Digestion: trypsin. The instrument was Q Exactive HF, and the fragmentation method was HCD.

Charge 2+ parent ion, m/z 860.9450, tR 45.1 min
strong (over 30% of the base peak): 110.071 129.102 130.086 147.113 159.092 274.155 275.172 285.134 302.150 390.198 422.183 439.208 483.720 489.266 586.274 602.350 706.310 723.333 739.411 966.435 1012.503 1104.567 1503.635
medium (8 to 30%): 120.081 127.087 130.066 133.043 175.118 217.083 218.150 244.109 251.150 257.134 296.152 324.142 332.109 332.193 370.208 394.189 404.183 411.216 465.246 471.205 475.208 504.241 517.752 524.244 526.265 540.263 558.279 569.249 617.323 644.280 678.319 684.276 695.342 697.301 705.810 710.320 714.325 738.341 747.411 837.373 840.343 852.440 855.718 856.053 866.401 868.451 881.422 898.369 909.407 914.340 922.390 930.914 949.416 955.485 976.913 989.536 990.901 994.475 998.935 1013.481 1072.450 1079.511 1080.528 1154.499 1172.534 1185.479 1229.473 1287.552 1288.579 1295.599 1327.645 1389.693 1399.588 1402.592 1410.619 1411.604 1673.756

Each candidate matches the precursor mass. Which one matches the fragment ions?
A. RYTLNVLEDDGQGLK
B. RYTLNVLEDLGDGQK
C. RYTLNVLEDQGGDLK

RYTLNVLEDLGDGQK, labeled B. Matched b and y ions per candidate: 5 for A, 10 for B and 6 for C.

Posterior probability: 99%
Ion assignments: y1-H2O+ 129.102, y1-NH3+ 130.086, y1+ 147.113, y2+ 275.172, y3+ 332.193, y5+ 504.241, y6+ 617.323, b12++ 695.342, b6+ 747.411, p-NH3++ 852.440, b8+ 989.536, b9+ 1104.567, b12+ 1389.693